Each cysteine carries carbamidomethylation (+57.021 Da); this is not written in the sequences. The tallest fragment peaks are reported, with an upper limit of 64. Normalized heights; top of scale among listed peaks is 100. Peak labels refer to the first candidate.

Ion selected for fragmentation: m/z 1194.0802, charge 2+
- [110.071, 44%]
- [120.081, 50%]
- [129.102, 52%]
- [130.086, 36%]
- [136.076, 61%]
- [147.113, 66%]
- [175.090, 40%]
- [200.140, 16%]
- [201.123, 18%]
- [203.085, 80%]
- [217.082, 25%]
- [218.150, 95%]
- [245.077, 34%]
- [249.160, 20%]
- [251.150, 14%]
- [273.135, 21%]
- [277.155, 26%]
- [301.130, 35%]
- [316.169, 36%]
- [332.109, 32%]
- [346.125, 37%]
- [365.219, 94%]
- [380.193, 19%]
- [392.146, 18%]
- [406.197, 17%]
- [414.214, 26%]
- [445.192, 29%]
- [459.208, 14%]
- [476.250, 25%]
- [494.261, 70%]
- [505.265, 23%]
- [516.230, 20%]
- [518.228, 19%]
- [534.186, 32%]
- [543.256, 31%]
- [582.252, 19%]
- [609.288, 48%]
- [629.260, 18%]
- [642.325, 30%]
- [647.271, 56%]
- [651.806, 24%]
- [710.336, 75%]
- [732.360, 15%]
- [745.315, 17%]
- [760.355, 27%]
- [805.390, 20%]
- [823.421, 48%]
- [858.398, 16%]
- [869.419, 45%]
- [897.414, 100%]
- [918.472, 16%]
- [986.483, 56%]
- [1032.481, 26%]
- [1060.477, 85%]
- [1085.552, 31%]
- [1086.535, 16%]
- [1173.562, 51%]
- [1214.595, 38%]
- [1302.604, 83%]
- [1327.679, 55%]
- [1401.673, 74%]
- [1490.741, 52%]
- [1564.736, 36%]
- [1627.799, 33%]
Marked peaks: {"147.113": "y1", "218.150": "y2", "365.219": "y3", "494.261": "y4", "609.288": "y5", "710.336": "y6", "823.421": "y7", "986.483": "y8", "1085.552": "y9", "1214.595": "y10", "1327.679": "y11", "1490.741": "y12", "1627.799": "y13", "203.085": "b2", "316.169": "b3", "518.228": "b5", "647.271": "b6", "760.355": "b7", "897.414": "b8", "1060.477": "b9", "1173.562": "b10", "1302.604": "b11", "651.806": "b11²⁺", "1401.673": "b12", "1564.736": "b13", "129.102": "y1-H2O", "130.086": "y1-NH3", "200.140": "y2-H2O", "201.123": "y2-NH3", "476.250": "y4-H2O", "629.260": "b6-H2O", "175.090": "a2", "732.360": "a7", "869.419": "a8", "1032.481": "a9", "217.082": "TD internal", "245.077": "DE internal", "249.160": "YL-CO internal", "251.150": "LH internal", "273.135": "HY-CO internal", "277.155": "YL internal", "301.130": "HY internal", "332.109": "SDE internal", "346.125": "TDE internal", "380.193": "ELH internal", "392.146": "DEF internal", "406.197": "YLE internal", "414.214": "LHY internal", "445.192": "ISDE internal", "459.208": "LTDE internal", "505.265": "YLEV internal", "543.256": "ELHY internal", "110.071": "imm H", "120.081": "imm F", "136.076": "imm Y"}
Candidates, best first:
* MAISDELHYLEVYLTDEFAK, 0.99
PTMs: none
Elemental formula: C109H163N23O35S
Theoretical neutral mass: 2386.1403 Da
Precursor mass error: +2.3 ppm
Cleavages seen: 17 of 19
Source protein: Vacuolar protein sorting-associated protein 35 (VPS35, Q96QK1)
Observed mass: 2386.146 Da
Residues the ladder does not order: M1-A2, S4-D5

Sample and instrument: The sample was obtained from Homo sapiens. Recorded for this sample: clinical group: histologically normal; time: adult; material: frontal cortex; extract: basic reversed-phase peptide fractionation; method: basic reversed-phase fractionation, LTQ Orbitrap Elite; fraction: 16. Note that fragmentation was by HCD.